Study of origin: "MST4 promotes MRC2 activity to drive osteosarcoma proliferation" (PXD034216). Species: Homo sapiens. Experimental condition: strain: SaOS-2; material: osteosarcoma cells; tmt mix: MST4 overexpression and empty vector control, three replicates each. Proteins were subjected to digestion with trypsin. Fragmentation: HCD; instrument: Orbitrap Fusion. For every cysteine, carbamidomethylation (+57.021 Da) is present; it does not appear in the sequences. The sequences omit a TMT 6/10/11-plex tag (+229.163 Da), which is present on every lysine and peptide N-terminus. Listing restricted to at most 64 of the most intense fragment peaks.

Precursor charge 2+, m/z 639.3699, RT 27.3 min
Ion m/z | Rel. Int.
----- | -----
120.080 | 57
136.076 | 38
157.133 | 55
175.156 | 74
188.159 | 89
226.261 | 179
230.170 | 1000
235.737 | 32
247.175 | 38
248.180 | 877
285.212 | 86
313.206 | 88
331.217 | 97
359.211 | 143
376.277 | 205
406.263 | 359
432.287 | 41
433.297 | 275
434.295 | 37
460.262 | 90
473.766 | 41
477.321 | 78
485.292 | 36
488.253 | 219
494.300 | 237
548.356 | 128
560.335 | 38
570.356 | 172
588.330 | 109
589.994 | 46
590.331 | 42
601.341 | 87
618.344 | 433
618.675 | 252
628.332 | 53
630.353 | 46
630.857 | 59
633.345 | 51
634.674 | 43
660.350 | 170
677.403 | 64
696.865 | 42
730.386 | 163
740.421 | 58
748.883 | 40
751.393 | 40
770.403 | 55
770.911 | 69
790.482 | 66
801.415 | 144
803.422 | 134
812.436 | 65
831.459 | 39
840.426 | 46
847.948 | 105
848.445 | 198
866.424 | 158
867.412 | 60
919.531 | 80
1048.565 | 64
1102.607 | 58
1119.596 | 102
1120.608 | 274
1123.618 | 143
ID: EEIEATK
Confidence: toss-up, 50%
Close rivals: EELEATK - toss-up, 50%
Leucine and isoleucine cannot be told apart here.
Annotated peaks, assuming the first: 230.170 -> cleaved tag, 331.217 -> a1, 359.211 -> b1, 376.277 -> y1, 460.262 -> y6^2, 477.321 -> y2, 488.253 -> b2, 548.356 -> y3, 601.341 -> b3, 630.353 -> precursor-18^2, 630.857 -> precursor-17^2, 677.403 -> y4, 730.386 -> b4, 790.482 -> y5, 801.415 -> b5, 919.531 -> y6